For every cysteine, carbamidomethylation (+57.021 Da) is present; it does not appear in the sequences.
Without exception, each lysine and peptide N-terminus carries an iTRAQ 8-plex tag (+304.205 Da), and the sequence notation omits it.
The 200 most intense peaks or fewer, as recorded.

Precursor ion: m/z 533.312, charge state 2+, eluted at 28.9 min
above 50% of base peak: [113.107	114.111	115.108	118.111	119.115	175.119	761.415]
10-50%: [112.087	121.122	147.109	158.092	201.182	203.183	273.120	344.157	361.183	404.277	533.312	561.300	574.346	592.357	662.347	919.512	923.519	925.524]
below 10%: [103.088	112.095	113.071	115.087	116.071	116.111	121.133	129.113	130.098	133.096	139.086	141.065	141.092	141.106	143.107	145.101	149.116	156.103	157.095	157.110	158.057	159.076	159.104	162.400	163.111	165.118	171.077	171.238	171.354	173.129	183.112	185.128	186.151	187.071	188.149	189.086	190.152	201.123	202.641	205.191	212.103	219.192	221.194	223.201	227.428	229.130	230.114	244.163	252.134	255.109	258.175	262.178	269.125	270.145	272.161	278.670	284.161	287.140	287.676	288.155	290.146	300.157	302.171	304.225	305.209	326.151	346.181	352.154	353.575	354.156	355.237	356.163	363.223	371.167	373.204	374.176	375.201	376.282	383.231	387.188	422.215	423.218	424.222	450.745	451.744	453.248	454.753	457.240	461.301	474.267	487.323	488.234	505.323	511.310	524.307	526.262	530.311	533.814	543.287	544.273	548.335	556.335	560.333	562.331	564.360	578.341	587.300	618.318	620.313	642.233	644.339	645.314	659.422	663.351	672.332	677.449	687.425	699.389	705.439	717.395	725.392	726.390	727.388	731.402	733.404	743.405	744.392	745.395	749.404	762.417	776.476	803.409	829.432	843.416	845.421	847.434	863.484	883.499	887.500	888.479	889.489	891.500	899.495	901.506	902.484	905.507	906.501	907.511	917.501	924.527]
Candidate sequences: {"VTSIADR": "confident"}
Molecular formula: C38[13C]7H80N13[15N]O15
Theoretical neutral mass: 1064.6133 Da
Share of listed intensity explained: 65%
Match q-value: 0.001
Measured neutral mass: 1064.609 Da
Marked peaks: R-NH3 immonium = 112.087, tag reporter = 113.107, tag reporter = 114.111, tag reporter = 115.108, tag reporter = 116.111, tag reporter = 118.111, tag reporter = 119.115, tag reporter = 121.122, R immonium = 129.113, y1-NH3 = 158.092, int AD-CO = 159.076, int TS-H2O = 171.077, int SI-CO = 173.129, y1 = 175.119, int SI-H2O = 183.112, int IA = 185.128, int AD = 187.071, int TS = 189.086, int SI = 201.123, int SIA = 272.161, y2-NH3 = 273.120, int TSI-H2O = 284.161, y2 = 290.146, int TSI = 302.171, whole tag = 305.209, y3-NH3 = 344.157, y3 = 361.183, int TSIA = 373.204, a1 = 376.282, int SIAD = 387.188, b1 = 404.277, y4-NH3 = 457.240, y4 = 474.267, b2-H2O = 487.323, b2 = 505.323, parent-H2O++ = 524.307, parent++ = 533.312, parent++ M+1 = 533.814, y5-H2O = 543.287, y5-NH3 = 544.273, y5 = 561.300, a3 = 564.360, b3-H2O = 574.346, b3 = 592.357, y6-H2O = 644.339, y6-NH3 = 645.314, y6 = 662.347, y6 M+1 = 663.351, a4 = 677.449, b4-H2O = 687.425, b4 = 705.439, b5 = 776.476, b6 = 891.500

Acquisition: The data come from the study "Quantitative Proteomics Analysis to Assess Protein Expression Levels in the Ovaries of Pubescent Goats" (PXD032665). The analysed material came from Capra hircus. The sample: strain: Anhui white goat; material: ovary; itraq mix: prepubertal and pubertal ovaries. The digest was prepared with trypsin. What were the spectra measured on? Q Exactive HF.